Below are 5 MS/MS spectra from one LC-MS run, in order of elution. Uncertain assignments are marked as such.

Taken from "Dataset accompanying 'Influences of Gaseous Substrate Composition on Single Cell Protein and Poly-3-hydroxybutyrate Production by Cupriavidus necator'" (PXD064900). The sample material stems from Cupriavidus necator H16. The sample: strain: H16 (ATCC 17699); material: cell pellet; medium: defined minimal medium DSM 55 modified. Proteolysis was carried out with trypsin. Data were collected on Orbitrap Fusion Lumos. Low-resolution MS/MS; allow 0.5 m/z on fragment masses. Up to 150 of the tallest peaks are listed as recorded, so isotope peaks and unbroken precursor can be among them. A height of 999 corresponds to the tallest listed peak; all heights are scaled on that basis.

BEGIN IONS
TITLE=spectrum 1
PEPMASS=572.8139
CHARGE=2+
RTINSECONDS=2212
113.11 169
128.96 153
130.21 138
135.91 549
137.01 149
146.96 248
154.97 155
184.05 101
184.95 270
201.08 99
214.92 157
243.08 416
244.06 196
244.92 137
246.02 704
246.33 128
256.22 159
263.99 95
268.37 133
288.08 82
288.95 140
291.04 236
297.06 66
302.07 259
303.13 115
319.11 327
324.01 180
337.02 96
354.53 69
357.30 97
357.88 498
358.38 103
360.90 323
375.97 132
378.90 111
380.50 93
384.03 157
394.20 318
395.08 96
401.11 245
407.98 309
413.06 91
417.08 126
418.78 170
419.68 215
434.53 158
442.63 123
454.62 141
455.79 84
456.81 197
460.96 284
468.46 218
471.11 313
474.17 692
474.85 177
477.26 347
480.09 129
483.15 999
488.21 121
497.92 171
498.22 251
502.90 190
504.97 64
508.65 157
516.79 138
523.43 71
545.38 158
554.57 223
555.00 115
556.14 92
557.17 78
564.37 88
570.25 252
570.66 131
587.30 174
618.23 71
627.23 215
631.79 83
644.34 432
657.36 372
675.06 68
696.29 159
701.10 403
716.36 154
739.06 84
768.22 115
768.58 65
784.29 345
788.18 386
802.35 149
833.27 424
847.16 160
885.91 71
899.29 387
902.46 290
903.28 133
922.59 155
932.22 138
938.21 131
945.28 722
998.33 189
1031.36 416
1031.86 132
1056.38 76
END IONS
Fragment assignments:
y1: 146.96
y2: 246.02
y3: 360.90
y7: 716.36
y8++: 394.20
y9: 902.46
y10: 1031.36
b2: 243.08
b3: 357.88
b8: 784.29
b9: 899.29
b10: 998.33
y1-H2O: 128.96
a2: 214.92
a4: 401.11
y9 13C: 903.28
Candidates, best first:
* LEDAGAKVDVK (0.75)

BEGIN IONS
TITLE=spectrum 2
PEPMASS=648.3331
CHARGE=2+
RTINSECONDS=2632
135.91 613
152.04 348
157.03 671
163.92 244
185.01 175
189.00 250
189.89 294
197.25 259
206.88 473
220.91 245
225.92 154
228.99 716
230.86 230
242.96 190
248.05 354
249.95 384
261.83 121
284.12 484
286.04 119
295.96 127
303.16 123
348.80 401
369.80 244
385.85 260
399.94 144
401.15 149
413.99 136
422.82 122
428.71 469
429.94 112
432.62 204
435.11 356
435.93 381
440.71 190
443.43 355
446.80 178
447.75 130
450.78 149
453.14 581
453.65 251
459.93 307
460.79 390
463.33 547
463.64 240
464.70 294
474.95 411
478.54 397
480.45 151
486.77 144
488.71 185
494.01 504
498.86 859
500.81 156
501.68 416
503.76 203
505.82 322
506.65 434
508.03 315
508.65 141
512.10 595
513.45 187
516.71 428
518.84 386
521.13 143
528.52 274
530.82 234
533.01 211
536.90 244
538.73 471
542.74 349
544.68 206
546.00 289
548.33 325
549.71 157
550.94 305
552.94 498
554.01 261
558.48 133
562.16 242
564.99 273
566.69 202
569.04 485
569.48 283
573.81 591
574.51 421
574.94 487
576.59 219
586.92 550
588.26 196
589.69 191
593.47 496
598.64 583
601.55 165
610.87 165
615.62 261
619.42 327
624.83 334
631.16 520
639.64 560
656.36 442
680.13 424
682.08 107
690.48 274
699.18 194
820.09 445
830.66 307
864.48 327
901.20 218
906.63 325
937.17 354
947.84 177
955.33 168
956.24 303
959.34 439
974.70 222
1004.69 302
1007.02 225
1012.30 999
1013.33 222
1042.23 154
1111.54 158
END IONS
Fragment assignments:
y3: 453.14
y8: 955.33
y9: 1012.30
y9++: 506.65
y10: 1111.54
b2: 185.01
b3: 284.12
a2 or y1-H2O: 157.03
parent-H2O++: 639.64
Y immonium: 135.91
y9 13C: 1013.33
Candidates, best first:
* ALVGGDTKTYDR (0.45)

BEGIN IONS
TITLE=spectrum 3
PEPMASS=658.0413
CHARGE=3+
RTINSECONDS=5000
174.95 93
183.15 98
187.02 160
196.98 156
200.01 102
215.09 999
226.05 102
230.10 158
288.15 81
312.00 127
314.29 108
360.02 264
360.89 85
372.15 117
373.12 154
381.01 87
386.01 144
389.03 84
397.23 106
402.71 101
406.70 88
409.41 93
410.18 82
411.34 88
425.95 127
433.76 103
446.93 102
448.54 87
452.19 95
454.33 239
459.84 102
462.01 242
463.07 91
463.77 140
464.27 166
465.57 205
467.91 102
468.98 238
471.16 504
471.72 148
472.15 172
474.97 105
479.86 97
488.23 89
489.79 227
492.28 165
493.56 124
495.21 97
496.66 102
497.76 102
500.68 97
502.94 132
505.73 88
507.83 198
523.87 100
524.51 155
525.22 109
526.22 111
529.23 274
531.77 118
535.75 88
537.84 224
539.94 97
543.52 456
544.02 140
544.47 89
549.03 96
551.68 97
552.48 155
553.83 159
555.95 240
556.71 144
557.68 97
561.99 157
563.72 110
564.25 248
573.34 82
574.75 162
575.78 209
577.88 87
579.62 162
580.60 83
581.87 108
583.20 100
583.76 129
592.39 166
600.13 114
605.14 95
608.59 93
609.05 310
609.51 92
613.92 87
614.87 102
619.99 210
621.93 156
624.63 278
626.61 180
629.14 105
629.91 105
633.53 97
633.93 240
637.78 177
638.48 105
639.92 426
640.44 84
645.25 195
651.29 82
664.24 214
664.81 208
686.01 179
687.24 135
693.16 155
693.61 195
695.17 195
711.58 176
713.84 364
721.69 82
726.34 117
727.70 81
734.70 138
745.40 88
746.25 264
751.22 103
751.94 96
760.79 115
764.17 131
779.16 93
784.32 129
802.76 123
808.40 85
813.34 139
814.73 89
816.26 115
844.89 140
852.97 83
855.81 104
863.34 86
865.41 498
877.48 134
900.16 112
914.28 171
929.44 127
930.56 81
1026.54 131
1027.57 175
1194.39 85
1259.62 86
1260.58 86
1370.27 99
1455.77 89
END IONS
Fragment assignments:
y4: 471.16
y9: 1027.57
y11++: 613.92
y13++: 713.84
y15+++: 543.52
y16++: 865.41
b6: 645.25
b7: 746.25
a2: 215.09
Candidates, best first:
* EITTTVTAQITKVDPAKR (0.85)
Modified residues: none; Calculated monoisotopic mass: 1971.1001 Da; Precursor error: +1.0 ppm; From protein: DUF5666 domain-containing protein (H16_A0496, Q0KEC5); Protein's organism: Cupriavidus necator

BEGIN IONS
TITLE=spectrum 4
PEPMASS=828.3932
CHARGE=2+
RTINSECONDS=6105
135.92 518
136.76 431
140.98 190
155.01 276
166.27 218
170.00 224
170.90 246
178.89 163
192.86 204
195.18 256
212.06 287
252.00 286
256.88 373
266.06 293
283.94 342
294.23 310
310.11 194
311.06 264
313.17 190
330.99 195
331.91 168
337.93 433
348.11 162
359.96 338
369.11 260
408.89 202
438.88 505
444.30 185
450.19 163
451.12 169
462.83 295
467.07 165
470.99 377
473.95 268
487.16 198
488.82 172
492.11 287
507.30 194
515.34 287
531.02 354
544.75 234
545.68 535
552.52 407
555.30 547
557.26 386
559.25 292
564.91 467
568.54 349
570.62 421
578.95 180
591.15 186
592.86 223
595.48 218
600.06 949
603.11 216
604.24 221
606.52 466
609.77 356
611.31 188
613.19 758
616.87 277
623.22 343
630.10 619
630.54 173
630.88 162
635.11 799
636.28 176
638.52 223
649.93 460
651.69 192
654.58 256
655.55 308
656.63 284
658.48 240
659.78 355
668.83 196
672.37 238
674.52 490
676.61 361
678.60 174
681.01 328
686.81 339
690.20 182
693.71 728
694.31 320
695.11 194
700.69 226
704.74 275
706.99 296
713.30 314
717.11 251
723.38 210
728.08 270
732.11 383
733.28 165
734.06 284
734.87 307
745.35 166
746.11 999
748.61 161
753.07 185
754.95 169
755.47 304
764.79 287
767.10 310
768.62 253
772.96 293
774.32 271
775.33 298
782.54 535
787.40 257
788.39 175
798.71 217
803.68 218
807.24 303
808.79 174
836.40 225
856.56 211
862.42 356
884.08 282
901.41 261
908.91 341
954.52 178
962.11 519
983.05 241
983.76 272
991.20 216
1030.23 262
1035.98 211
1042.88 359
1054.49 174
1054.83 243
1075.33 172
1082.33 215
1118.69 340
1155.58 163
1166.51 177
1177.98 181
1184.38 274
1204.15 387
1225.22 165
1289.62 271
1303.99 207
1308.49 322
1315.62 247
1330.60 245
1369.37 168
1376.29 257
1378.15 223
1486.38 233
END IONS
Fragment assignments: no ion series assigned
Candidates, best first: none found

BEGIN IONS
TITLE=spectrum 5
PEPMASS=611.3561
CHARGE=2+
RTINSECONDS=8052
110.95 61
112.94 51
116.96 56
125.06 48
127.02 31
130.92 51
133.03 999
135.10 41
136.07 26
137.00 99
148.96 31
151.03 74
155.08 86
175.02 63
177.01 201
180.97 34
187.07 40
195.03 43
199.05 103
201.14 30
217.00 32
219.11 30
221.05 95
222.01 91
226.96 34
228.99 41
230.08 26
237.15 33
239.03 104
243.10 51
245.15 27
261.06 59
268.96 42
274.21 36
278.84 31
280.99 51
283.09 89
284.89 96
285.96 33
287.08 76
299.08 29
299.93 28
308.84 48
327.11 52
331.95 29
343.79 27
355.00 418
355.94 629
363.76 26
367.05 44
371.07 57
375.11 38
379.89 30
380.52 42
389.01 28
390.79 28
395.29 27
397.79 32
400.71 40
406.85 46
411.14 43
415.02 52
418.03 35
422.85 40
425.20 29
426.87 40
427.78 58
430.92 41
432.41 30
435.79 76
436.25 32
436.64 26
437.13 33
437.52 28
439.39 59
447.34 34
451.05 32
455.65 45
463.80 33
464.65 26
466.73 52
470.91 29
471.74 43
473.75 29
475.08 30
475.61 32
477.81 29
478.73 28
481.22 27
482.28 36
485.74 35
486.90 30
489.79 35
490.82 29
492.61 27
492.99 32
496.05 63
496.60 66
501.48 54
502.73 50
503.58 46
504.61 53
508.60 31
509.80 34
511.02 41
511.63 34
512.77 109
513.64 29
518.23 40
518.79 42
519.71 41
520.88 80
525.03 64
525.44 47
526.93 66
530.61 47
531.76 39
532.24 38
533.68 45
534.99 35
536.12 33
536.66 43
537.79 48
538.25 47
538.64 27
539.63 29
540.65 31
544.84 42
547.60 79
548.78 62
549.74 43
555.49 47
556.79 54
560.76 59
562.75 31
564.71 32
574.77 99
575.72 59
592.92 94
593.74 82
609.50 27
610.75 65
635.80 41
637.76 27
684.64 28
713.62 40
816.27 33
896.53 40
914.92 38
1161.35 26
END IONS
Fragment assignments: no ion series assigned
Candidates, best first: no peptide assigned